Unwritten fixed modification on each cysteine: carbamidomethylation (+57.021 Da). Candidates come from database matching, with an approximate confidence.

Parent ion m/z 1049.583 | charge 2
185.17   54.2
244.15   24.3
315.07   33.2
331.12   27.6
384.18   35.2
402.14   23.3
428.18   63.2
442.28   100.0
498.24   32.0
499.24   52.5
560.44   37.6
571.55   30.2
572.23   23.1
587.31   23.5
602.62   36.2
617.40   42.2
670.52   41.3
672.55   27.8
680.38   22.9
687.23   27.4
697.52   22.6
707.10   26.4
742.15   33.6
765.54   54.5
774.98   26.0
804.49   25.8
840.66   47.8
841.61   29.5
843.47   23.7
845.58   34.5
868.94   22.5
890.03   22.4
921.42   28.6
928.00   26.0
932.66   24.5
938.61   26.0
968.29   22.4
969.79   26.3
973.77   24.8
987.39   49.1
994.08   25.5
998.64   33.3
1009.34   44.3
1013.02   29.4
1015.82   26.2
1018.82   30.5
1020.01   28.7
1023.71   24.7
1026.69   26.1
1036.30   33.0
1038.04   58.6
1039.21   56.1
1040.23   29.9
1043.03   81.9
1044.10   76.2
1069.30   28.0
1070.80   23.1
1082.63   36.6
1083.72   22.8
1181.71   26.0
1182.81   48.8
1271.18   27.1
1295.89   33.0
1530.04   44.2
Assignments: b2 185.17 | a3 244.15 | y4 442.28 | y5 571.55 | y6 670.52 | y7-H2O 765.54 | b9 804.49 | y8 840.66 | y8 M+1 841.61 | y10 1082.63 | y10 M+1 1083.72 | y11 1181.71
Best hit: AISDAGAFAIVLEGIVEPVAR
Match confidence: high, 90%
Calculated monoisotopic mass: 2097.1470 Da; Explained intensity: 22%; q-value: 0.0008; Protein: 3-methyl-2-oxobutanoate hydroxymethyltransferase (panB, A9W3L5); Residues: 176-196; Protein's organism: Methylorubrum extorquens; Precursor neutral mass: 2097.151 Da; Order not fixed by the main ion series: A1-I2, S3-A9, L12-E13, G14-I15, P18-R21

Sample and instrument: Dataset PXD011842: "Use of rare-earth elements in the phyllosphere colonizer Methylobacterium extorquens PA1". The sample was obtained from Methylorubrum extorquens PA1. Sample details: strain: PA1; material: bacterial cells. Enzyme: trypsin. The instrument was Orbitrap Fusion, and the fragmentation method was HCD. Fragment masses are of low resolution, good to about 0.5 m/z.